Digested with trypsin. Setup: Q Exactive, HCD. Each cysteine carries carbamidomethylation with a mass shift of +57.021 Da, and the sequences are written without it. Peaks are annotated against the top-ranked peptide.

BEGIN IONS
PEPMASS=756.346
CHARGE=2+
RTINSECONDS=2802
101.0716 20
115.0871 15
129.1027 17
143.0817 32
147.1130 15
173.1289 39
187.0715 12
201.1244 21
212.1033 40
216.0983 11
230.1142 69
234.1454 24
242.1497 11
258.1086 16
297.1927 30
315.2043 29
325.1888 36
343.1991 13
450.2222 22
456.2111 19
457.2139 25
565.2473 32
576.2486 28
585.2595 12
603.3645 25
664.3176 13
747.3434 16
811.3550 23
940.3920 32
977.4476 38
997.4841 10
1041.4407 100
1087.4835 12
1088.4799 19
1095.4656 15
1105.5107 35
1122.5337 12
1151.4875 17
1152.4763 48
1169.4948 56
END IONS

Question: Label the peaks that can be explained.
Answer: 147.1130 is y1 +K, 234.1454 is y2 +S, 450.2222 is y4 +SE, 565.2473 is y5 +D, 664.3176 is y6 +V, 811.3550 is y7 +M[+15.9949], 940.3920 is y8 +E, 1041.4407 is y9 +T, 1169.4948 is y10 +Q, 585.2595 is y10^2, 143.0817 is b2 +AA, 230.1142 is b3 +S, 343.1991 is b4 +I, 129.1027 is y1-H2O, 977.4476 is y9-CH4SO, 1105.5107 is y10-CH4SO, 1151.4875 is y10-H2O, 1152.4763 is y10-NH3, 576.2486 is y10-H2O^2, 212.1033 is b3-H2O, 325.1888 is b4-H2O, 115.0871 is a2, 315.2043 is a4, 747.3434 is precursor-H2O^2, 173.1289 is int. SI-CO, 201.1244 is int. SI, 242.1497 is int. IQ, 101.0716 is Imm-Q

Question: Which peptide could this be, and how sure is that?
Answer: AASIQTEM[+15.9949]VDSESK (very strong, 99%)

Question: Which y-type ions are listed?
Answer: y1, y2, y4, y5, y6, y7, y8, y9 and y10.

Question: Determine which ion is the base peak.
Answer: For m/z 1041.4407, the assignment is y9: the last 9 residues (TEMVDSESK), charge 1+.

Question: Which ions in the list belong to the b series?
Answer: b2, b3 and b4.

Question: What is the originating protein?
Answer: POP1 homolog, ribonuclease P/MRP subunit (POP1, A0A8V0YEA9, Gallus gallus), residues 439 to 452.